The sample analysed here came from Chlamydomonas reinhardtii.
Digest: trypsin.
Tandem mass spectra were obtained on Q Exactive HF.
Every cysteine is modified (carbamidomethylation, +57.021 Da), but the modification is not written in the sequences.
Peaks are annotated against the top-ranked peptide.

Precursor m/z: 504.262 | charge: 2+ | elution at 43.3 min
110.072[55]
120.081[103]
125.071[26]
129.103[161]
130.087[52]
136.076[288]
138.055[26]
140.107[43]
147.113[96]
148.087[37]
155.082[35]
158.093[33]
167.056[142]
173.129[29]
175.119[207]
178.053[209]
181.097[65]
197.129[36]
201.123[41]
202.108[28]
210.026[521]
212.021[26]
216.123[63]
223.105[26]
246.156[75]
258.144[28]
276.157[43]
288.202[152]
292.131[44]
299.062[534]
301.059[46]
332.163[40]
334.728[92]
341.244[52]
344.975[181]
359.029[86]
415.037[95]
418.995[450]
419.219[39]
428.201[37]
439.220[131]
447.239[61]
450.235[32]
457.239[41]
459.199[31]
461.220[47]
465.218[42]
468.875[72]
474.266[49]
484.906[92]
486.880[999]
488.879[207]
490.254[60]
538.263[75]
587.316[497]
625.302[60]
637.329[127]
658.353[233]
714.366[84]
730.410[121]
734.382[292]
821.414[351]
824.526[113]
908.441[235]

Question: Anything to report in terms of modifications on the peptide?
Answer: No, none to report.

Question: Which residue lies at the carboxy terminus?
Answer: R, that is, arginine.

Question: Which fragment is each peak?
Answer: 175.12 [y1 +R] | 288.20 [y2 +L] | 490.25 [y4 +SD] | 587.32 [y5 +P] | 658.35 [y6 +A] | 821.41 [y7 +Y] | 908.44 [y8 +S] | 158.09 [y1-NH3] | 332.16 [b3-H2O] | 136.08 [imm. Y]

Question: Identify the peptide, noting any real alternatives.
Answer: VSYAPSDLR
Assignment confidence: 0.99

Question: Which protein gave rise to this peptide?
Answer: Mitochondrial NADH:ubiquinone oxidoreductase 19 kDa subunit (CHLRE_09g416150v5, Q6QAY3), residues 75 to 83.

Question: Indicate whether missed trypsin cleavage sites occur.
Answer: None were missed.

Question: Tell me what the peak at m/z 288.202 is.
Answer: m/z 288.202 is labelled y2, which refers to the last 2 residues (LR), charge 1+.

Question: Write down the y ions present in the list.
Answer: y1, y2, y4, y5, y6, y7 and y8.